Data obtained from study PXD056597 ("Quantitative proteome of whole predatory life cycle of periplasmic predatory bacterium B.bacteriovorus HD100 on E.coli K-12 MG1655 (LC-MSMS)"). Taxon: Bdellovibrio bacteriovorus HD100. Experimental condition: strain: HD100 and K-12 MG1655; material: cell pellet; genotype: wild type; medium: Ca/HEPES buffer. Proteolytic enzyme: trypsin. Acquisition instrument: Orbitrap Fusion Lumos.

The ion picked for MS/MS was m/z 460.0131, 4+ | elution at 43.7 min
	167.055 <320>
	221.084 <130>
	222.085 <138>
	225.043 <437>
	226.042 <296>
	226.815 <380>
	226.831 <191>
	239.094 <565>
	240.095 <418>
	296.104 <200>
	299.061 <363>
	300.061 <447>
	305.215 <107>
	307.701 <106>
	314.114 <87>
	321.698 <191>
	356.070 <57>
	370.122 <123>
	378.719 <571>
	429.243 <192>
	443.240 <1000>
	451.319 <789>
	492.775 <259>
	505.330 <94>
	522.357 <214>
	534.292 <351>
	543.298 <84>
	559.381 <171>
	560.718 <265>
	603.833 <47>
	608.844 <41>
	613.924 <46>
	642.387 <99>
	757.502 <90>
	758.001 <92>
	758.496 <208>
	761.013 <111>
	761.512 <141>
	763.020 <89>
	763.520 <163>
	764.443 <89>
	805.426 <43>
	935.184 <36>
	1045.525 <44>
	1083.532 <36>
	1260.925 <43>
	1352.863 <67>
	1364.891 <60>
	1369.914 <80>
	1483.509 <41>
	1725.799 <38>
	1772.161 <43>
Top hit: (+304.21)-LSHNEVTETAK(+304.21)
Assignment confidence: firm
Formula: C67[13C]14H135N17[15N]4O26
Precursor mass error: -0.3 ppm
Bond coverage: 8 of 10
Neutral mass: 1836.023 Da
Order not shown by the fragments: L1-S2, E8-T9
Fragment matches:
	167.055 <320> unknown
	221.084 <130> unknown
	222.085 <138> unknown
	225.043 <437> unknown
	226.042 <296> unknown
	226.815 <380> unknown
	226.831 <191> unknown
	239.094 <565> unknown
	240.095 <418> unknown
	296.104 <200> unknown
	299.061 <363> unknown
	300.061 <447> unknown
	305.215 <107> intact tag
	307.701 <106> unknown
	314.114 <87> unknown
	321.698 <191> b3++
	356.070 <57> unknown
	370.122 <123> unknown
	378.719 <571> b4++
	429.243 <192> unknown
	443.240 <1000> b5++
	451.319 <789> y1
	492.775 <259> b6++
	505.330 <94> b2
	522.357 <214> y2
	534.292 <351> b7-H2O++
	543.298 <84> b7++
	559.381 <171> unknown
	560.718 <265> unknown
	603.833 <47> unknown
	608.844 <41> unknown
	613.924 <46> unknown
	642.387 <99> b3
	757.502 <90> unknown
	758.001 <92> unknown
	758.496 <208> unknown
	761.013 <111> unknown
	761.512 <141> unknown
	763.020 <89> unknown
	763.520 <163> unknown
	764.443 <89> unknown
	805.426 <43> unknown
	935.184 <36> unknown
	1045.525 <44> unknown
	1083.532 <36> unknown
	1260.925 <43> unknown
	1352.863 <67> unknown
	1364.891 <60> unknown
	1369.914 <80> unknown
	1483.509 <41> unknown
	1725.799 <38> unknown
	1772.161 <43> unknown